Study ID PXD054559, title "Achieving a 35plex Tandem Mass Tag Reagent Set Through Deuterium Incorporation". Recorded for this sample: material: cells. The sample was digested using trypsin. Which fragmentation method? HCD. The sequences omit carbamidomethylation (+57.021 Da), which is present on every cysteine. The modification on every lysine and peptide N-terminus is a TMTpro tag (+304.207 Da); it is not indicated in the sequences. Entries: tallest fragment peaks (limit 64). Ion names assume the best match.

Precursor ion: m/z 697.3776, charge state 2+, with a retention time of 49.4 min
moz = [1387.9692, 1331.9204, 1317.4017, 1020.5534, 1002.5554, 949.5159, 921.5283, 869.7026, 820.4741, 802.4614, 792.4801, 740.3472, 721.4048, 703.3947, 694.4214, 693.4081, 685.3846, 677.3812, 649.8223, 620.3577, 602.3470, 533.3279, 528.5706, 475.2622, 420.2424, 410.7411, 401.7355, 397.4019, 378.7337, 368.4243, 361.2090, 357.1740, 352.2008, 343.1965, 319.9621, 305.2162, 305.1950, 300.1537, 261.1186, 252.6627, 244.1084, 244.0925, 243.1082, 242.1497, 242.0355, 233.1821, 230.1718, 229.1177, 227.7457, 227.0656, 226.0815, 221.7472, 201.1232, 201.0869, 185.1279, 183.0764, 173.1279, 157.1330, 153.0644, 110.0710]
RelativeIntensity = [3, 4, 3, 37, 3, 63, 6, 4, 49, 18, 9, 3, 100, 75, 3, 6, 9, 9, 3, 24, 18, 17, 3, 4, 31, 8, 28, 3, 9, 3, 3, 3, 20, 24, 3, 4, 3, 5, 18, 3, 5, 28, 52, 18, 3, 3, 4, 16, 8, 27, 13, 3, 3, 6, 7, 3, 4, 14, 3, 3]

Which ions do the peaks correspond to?
157.13 [internal AL-CO], 173.13 [internal LS-CO], 183.08 [internal EA-H2O], 185.13 [internal AL], 201.09 [internal EA], 201.12 [internal LS], 229.12 [internal VE], 242.15 [internal LQ], 243.11 [y2-H2O], 244.09 [y2-NH3], 261.12 [y2], 300.15 [internal VEA], 305.22 [whole tag], 357.17 [y3-NH3], 420.24 [b1], 533.33 [b2], 602.35 [b3-H2O], 620.36 [b3], 693.41 [a4], 703.39 [b4-H2O], 721.40 [b4], 792.48 [a5], 802.46 [b5-H2O], 820.47 [b5], 949.52 [b6], 1020.55 [b7]

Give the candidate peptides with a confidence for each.
DLSTVEALQN
Match confidence: almost certain

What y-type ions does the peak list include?
y2.

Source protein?
Acidic leucine-rich nuclear phosphoprotein 32 family member E (ANP32E, Q9BTT0), residues 102 to 111.

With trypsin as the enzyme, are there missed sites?
Zero missed sites.